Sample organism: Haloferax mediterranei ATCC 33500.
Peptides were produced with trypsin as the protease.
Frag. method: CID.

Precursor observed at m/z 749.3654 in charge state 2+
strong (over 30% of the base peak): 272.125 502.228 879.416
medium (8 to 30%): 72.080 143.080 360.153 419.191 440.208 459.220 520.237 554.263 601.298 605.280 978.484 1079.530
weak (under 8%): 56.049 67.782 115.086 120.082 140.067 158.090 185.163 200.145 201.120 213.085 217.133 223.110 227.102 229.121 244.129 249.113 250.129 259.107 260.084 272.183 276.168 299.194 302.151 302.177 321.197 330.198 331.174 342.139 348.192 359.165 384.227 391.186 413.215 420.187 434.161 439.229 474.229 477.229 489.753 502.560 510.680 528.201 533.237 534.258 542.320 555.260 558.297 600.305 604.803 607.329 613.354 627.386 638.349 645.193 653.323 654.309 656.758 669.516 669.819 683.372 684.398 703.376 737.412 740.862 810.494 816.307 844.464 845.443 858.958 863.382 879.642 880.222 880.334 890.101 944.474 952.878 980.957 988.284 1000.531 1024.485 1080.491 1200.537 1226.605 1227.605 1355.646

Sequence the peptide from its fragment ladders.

The precursor's neutral mass is 1496.716 Da, given m/z 749.3654 and charge 2+.

y ladder from the C-terminus, baseline water + proton = 19.018:
y2 276.168: +257.150 = possibly E + K, or R + T (order not shown)
y3 439.229: +163.061 = Y
y4 554.263: +115.034 = D
y5 653.323: +99.060 = V
y7 879.416: +226.093 = possibly E + P (order not shown)
y8 978.484: +99.068 = V
y9 1079.530: +101.046 = T
y10 1226.605: +147.075 = F
y11 1355.646: +129.041 = E
Step from the final y ion to the whole peptide (MH+): 142.08 = perhaps A + A

In the b series, reading runs from the N-terminus and begins at a proton (1.007):
b 143.080: +142.073 = perhaps A + A
b 272.125: +129.045 = E
b 419.191: +147.066 = F
b 520.237: +101.046 = T
b 944.474: +424.237 = a gap, left open

Together the steps give {142.073}EFTV{226.093}VDY{257.150}, with each open stretch written as its mass.

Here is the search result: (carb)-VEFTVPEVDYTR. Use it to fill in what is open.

142.073 = (carb)-V (calculated 142.074)
226.093 = PE (calculated 226.095)
257.150 = TR (calculated 257.149)
Peptide mass: 1496.715 Da (calculated).

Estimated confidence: 90%
Assigned peaks:
* 72.080 = imm. V
* 115.086 = a1
* 120.082 = imm. F
* 143.080 = b1
* 158.090 = y1-NH3
* 227.102 = int PE
* 244.129 = a2
* 272.125 = b2
* 276.168 = y2
* 348.192 = int FTV
* 419.191 = b3
* 439.229 = y3
* 440.208 = y7^2
* 477.229 = int EFTV
* 489.753 = y8^2
* 502.228 = b4-H2O
* 520.237 = b4
* 554.263 = y4
* 601.298 = b5-H2O
* 604.803 = y10-H2O^2
* 653.323 = y5
* 669.819 = y11-NH3^2
* 740.862 = precursor-NH3^2
* 879.416 = y7
* 944.474 = b8
* 978.484 = y8
* 1079.530 = y9
* 1226.605 = y10
* 1355.646 = y11